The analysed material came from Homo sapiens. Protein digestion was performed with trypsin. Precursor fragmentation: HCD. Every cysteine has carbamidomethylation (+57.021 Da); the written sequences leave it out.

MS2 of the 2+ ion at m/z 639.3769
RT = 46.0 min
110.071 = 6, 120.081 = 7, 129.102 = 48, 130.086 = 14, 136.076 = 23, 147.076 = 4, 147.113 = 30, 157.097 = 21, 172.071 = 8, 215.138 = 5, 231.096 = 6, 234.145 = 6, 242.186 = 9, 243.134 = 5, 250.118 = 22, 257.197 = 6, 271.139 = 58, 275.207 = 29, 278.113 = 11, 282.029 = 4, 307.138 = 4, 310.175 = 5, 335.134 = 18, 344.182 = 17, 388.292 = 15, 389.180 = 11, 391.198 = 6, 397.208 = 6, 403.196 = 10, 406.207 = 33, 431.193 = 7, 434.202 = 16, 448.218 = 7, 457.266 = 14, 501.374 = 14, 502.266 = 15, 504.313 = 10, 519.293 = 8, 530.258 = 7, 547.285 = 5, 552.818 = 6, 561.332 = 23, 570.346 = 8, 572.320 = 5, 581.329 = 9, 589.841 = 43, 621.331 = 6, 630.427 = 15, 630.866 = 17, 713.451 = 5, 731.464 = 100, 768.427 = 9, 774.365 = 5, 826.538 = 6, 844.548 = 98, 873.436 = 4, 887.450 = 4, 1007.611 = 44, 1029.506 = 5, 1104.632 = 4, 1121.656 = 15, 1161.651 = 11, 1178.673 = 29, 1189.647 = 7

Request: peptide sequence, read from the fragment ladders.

Since the precursor at m/z 639.3769 has charge 2+, its neutral mass is 1276.739 Da.

Here is the y series, read from the C-terminus and starting from water plus a proton (19.018):
y1 147.113: +128.095 = K
y2 275.207: +128.094 = K
y3 388.292: +113.085 = L/I
y4 501.374: +113.082 = L/I
y6 731.464: +230.090 = a mass that would fit E + T, or M + V
y7 844.548: +113.084 = L/I
y8 1007.611: +163.063 = Y
y9 1121.656: +114.045 = N
y10 1178.673: +57.017 = G
Final y -> MH+: 99.07 = V

b series, read from the N-terminus, starting from a proton (1.007):
b? 157.097: +156.090 = a mass that would fit R, or G + V
b? 271.139: +114.042 = N
b? 434.202: +163.063 = Y
b? 547.285: +113.083 = L/I

That gives VGNYL(230.090 Da)LLKK; these steps do not settle the rest. L = Leu or Ile.

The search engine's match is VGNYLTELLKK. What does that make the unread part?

The gap of 230.090 is TE, calculated 230.090.
The whole peptide comes to 1276.739 Da, against 1276.739 measured.

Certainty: high
Assigned peaks:
| m/z | ion |
|---|---|
| 147.113 | y1 +K |
| 275.207 | y2 +K |
| 388.292 | y3 +L |
| 501.374 | y4 +L |
| 731.464 | y6 +TE |
| 844.548 | y7 +L |
| 1007.611 | y8 +Y |
| 504.313 | y8++ |
| 1121.656 | y9 +N |
| 561.332 | y9++ |
| 1178.673 | y10 +G |
| 589.841 | y10++ |
| 157.097 | b2 +VG |
| 271.139 | b3 +N |
| 434.202 | b4 +Y |
| 547.285 | b5 +L |
| 130.086 | y1-NH3 |
| 257.197 | y2-H2O |
| 713.451 | y6-H2O |
| 826.538 | y7-H2O |
| 1104.632 | y9-NH3 |
| 552.818 | y9-NH3++ |
| 1161.651 | y10-NH3 |
| 581.329 | y10-NH3++ |
| 530.258 | b5-NH3 |
| 873.436 | b8-NH3 |
| 129.102 | a2 |
| 406.207 | a4 |
| 519.293 | a5 |
| 630.866 | precursor-NH3++ |
| 172.071 | internal GN |
| 215.138 | internal LT |
| 231.096 | internal TE |
| 242.186 | internal LK |
| 243.134 | internal EL |
| 250.118 | internal NY-CO |
| 278.113 | internal NY |
| 335.134 | internal GNY |
| 344.182 | internal LTE |
| 391.198 | internal NYL |
| 448.218 | internal GNYL |
| 457.266 | internal LTEL |
| 136.076 | Imm-Y |